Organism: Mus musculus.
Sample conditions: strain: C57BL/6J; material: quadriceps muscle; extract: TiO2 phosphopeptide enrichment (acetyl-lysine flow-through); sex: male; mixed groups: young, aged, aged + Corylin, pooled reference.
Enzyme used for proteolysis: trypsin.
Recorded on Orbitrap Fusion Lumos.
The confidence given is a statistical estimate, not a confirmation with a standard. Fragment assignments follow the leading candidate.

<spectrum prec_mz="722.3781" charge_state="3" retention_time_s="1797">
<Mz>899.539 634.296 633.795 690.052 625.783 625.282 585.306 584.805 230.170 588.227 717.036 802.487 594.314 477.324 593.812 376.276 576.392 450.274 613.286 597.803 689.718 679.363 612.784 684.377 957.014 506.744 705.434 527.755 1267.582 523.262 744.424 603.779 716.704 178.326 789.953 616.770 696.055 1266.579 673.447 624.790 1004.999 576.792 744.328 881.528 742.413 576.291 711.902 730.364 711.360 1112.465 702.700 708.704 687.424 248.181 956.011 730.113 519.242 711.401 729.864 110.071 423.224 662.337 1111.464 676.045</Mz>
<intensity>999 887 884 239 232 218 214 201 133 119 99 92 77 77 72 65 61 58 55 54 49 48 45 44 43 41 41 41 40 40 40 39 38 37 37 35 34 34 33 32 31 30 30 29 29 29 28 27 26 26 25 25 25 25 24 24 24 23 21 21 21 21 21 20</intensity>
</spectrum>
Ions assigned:
376.276,y1 +K(tmt)
477.324,y2 +T
576.392,y3 +V
705.434,y4 +E
802.487,y5 +P
899.539,y6 +P
450.274,y6²⁺
711.401,y11²⁺
588.227,b2 +(tmt)-Y(ph)D
744.328,b3 +R
527.755,b6²⁺ +PGR
1266.579,b8 +PD
633.795,b8²⁺
687.424,y4-H2O
881.528,y6-H2O
519.242,b6-NH3²⁺
624.790,b8-H2O²⁺
625.282,b8-NH3²⁺
689.718,precursor-H3PO4³⁺
716.704,precursor-NH3³⁺
423.224,int PPEV
523.262,int PGRPD
230.170,intact tag
625.783,b8-NH3²⁺ iso1
634.296,b8²⁺ iso1
711.902,y11²⁺ iso1
1267.582,b8 iso1
Possible peptides: {"(tmt)-Y(ph)DRPGRPDPPEVTK(tmt)": "high"}
Mods: a TMT 6/10/11-plex tag on the N-terminus, phosphorylation on Y1 and a TMT 6/10/11-plex tag on K14
Formula: C87[13C]8H152N23[15N]2O30P
Monoisotopic mass: 2164.1084 Da
Mass error: +1.9 ppm
Cleavages seen: 9 of 13
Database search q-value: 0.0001
Protein: Titin (Ttn, A2ASS6)
Species: Mus musculus
Neutral mass: 2164.112 Da
Residues whose order the peaks leave open: Y1-D2, P4-R6, P7-D8